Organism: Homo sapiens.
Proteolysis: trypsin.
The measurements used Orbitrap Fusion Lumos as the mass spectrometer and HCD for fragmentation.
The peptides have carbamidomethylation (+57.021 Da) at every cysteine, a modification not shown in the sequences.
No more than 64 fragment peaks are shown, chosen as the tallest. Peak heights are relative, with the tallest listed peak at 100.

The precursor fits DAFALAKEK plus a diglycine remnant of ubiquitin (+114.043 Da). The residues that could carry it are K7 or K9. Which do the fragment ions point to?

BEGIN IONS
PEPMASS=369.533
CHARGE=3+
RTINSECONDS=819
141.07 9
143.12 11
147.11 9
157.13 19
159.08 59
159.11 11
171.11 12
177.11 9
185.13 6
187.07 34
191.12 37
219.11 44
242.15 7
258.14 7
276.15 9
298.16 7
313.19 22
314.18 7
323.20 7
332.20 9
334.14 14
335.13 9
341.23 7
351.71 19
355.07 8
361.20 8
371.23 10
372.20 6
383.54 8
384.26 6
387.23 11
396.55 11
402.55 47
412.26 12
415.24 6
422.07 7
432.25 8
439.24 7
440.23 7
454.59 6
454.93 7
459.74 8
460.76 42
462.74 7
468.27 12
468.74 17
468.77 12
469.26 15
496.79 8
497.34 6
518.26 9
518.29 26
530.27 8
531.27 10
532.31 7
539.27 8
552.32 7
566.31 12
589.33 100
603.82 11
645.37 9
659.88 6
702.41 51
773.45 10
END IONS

Site = K7; peptide = DAFALAK(gg)EK. Putting the modification on K7 matches y1 at 147.11 and y2 at 276.15; putting it on K9 does not.

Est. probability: 0.99
Fragment ions: y4 at 589.33 | a2 at 159.08 | y5 at 702.41 | AF internal at 219.11 | y7^2 at 460.76 | AF-28 internal at 191.12 | b2 at 187.07 | y3 at 518.29 | y5^2 at 351.71 | AL-28 internal at 157.13 | b3 at 334.14 | y6^2 at 387.23 | y6 at 773.45 | b5 at 518.26 | y2 at 276.15 | y1 at 147.11 | FAL internal at 332.20 | y2-18 at 258.14 | AK(gg) internal at 314.18 | AL internal at 185.13